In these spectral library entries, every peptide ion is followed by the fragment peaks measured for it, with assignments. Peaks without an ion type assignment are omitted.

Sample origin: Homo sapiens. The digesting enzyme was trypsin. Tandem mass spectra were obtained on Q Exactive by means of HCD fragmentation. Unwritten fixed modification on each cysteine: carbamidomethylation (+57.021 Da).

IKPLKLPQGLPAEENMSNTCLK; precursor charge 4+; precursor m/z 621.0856
102.055 : 33 <Imm-E>
104.053 : 15 <Imm-M>
129.102 : 100 <y1-H2O+>
130.086 : 7 <y1-NH3+>
147.113 : 13 <y1+>
242.186 : 14 <b2+>
298.139 : 10 <int(PAE)>
396.223 : 6 <int(LPQG)>
420.227 : 6 <y3+>
427.179 : 6 <int(PAEE)>
521.275 : 10 <y4+>
541.226 : 6 <int(PAEEN)>
544.862 : 10 <b10++>
628.905 : 5 <b12++>
635.318 : 18 <y5+>
693.429 : 4 <b13++>
693.928 : 5 <b13++ isotope>
722.348 : 52 <y6+>
757.948 : 5 <b14++>
814.969 : 5 <b15++>
853.384 : 12 <y7+>
967.438 : 13 <y8+>
1088.717 : 13 <b10+>
Reliability: confident, 99%

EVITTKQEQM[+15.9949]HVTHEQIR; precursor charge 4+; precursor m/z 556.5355
102.055 : 31 <a1+>
110.072 : 30 <Imm-H>
175.119 : 43 <y1+>
201.123 : 100 <a2+>
211.107 : 16 <b2-H2O+>
229.118 : 30 <b2+>
510.278 : 14 <y8++>
545.305 : 21 <y4+>
560.613 : 26 <y13+++>
594.295 : 39 <y14+++>
627.979 : 60 <y15+++>
665.674 : 25 <y16+++>
682.364 : 25 <y5+>
712.339 : 14 <y11++>
744.370 : 18 <y12-CH4SO++>
767.856 : 21 <y12-NH3++>
776.368 : 24 <y12++>
783.409 : 70 <y6+>
808.416 : 18 <y13-CH4SO++>
840.415 : 26 <y13++>
882.481 : 21 <y7+>
Reliability: confident, 99%

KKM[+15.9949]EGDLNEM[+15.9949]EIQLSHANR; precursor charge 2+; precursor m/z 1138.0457
175.119 : 4 <y1+>
257.197 : 3 <b2+>
289.162 : 3 <y2+>
360.199 : 5 <y3+>
404.231 : 2 <b3+>
469.277 : 2 <b4-CH4SO+>
497.257 : 6 <y4+>
533.275 : 3 <b4+>
584.289 : 11 <y5+>
641.324 : 5 <b6-CH4SO+>
697.373 : 6 <y6+>
705.322 : 9 <b6+>
754.408 : 2 <b7-CH4SO+>
818.404 : 2 <b7+>
825.431 : 9 <y7+>
868.450 : 1 <b8-CH4SO+>
932.448 : 2 <b8+>
938.516 : 6 <y8+>
997.494 : 3 <b9-CH4SO+>
1061.493 : 2 <b9+>
1067.556 : 4 <y9+>
1106.042 : 100 <precursor-CH4SO++>
1129.036 : 7 <precursor-H2O++>
1129.534 : 14 <precursor-NH3++>
1150.594 : 4 <y10-CH4SO+>
1214.591 : 3 <y10+>
1273.570 : 2 <b11-CH4SO+>
1279.637 : 2 <y11-CH4SO+>
1343.634 : 2 <y11+>
1386.656 : 2 <b12-CH4SO+>
1393.678 : 4 <y12-CH4SO+>
1450.659 : 2 <b12+>
1457.678 : 4 <y12+>
1506.760 : 6 <y13-CH4SO+>
1570.761 : 6 <y13+>
1627.798 : 2 <b14-CH4SO+>
1678.808 : 3 <y15-CH4SO+>
1742.812 : 3 <y15+>
1807.857 : 2 <y16-CH4SO+>
1871.847 : 1 <y16+>
Reliability: confident, 99%